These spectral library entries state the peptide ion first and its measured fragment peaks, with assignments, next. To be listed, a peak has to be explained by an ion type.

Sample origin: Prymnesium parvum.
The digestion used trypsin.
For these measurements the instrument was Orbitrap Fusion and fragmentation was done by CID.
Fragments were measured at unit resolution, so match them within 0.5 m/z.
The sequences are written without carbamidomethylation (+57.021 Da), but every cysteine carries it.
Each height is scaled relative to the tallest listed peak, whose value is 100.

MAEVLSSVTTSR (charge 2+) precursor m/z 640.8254
- 203.0   6 [b2]
- 262.2   9 [y2]
- 332.2   20 [b3]
- 363.3   24 [y3]
- 403.2   7 [a4]
- 413.2   5 [b4-H2O]
- 431.2   32 [b4]
- 432.2   7 [b4 M+1]
- 464.3   50 [y4]
- 465.2   10 [y4 M+1]
- 516.3   17 [a5]
- 544.3   49 [b5]
- 545.2   8 [b5 M+1]
- 563.3   20 [y5]
- 564.3   6 [y5 M+1]
- 631.2   19 [b6]
- 631.8   100 [prec-H2O(2+)]
- 650.4   33 [y6]
- 651.3   7 [y6 M+1]
- 737.4   90 [y7]
- 738.5   18 [y7 M+1]
- 799.4   21 [b8-H2O]
- 800.6   7 [b8-H2O M+1]
- 817.3   8 [b8]
- 850.6   49 [y8]
- 851.4   18 [y8 M+1]
- 890.5   11 [a9]
- 900.5   5 [b9-H2O]
- 918.5   7 [b9]
- 949.5   10 [y9]
- 1001.5   9 [b10-H2O]
Match probability: 99%

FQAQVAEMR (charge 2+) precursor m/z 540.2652
- 175.1   2 [y1]
- 259.1   12 [b2-NH3]
- 276.2   57 [b2]
- 306.2   14 [y2]
- 347.2   16 [b3]
- 435.2   14 [y3]
- 436.2   2 [y3 M+1]
- 458.2   2 [b4-NH3]
- 466.7   3 [y8(2+)]
- 475.3   9 [b4]
- 476.3   2 [b4 M+1]
- 506.3   30 [y4]
- 507.3   5 [y4 M+1]
- 531.2   3 [prec-H2O(2+)]
- 574.3   13 [b5]
- 575.3   4 [b5 M+1]
- 605.4   20 [y5]
- 606.4   5 [y5 M+1]
- 645.4   6 [b6]
- 646.3   1 [b6 M+1]
- 733.4   22 [y6]
- 734.4   7 [y6 M+1]
- 774.3   6 [b7]
- 775.4   2 [b7 M+1]
- 804.4   100 [y7]
- 805.4   32 [y7 M+1]
Match probability: 99%

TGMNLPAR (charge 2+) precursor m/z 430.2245
- 159.1   11 [b2]
- 175.1   17 [y1]
- 246.2   17 [y2]
- 343.2   75 [y3]
- 351.3   19 [y6(2+)]
- 379.6   8 [y7(2+)]
- 404.2   12 [b4]
- 421.2   100 [prec-H2O(2+)]
- 456.3   18 [y4]
- 500.2   20 [b5-NH3]
- 517.3   16 [b5]
- 570.4   39 [y5]
- 571.2   9 [y5 M+1]
- 701.3   13 [y6]
Match probability: 99%

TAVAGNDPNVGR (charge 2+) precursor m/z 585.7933
- 173.1   10 [b2]
- 232.1   29 [y2]
- 244.2   6 [a3]
- 272.1   32 [b3]
- 343.2   21 [b4]
- 382.2   8 [b5-H2O]
- 400.3   15 [b5]
- 450.2   6 [y9(2+)]
- 497.3   14 [b6-NH3]
- 499.8   53 [y10(2+)]
- 514.2   7 [b6]
- 525.3   4 [y5-NH3]
- 542.3   76 [y5]
- 543.2   3 [y5 M+1]
- 576.7   28 [prec-H2O(2+)]
- 612.3   9 [b7-NH3]
- 629.3   32 [b7]
- 657.4   24 [y6]
- 771.4   28 [y7]
- 828.4   93 [y8]
- 899.5   100 [y9]
- 922.5   13 [b10-NH3]
- 939.6   23 [b10]
- 996.6   4 [b11]
- 998.6   9 [y10]
Match probability: 99%

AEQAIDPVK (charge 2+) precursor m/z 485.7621
- 147.1   6 [y1]
- 173.1   10 [a2]
- 201.1   26 [b2]
- 228.1   11 [y2-H2O]
- 301.1   6 [a3]
- 311.1   9 [b3-H2O]
- 329.1   22 [b3]
- 343.2   35 [y3]
- 385.7   62 [y7(2+)]
- 400.2   30 [b4]
- 458.3   34 [y4]
- 476.7   100 [prec-H2O(2+)]
- 513.3   34 [b5]
- 571.3   25 [y5]
- 628.3   23 [b6]
- 642.4   49 [y6]
- 770.5   47 [y7]
- 824.4   18 [b8]
Match probability: 99%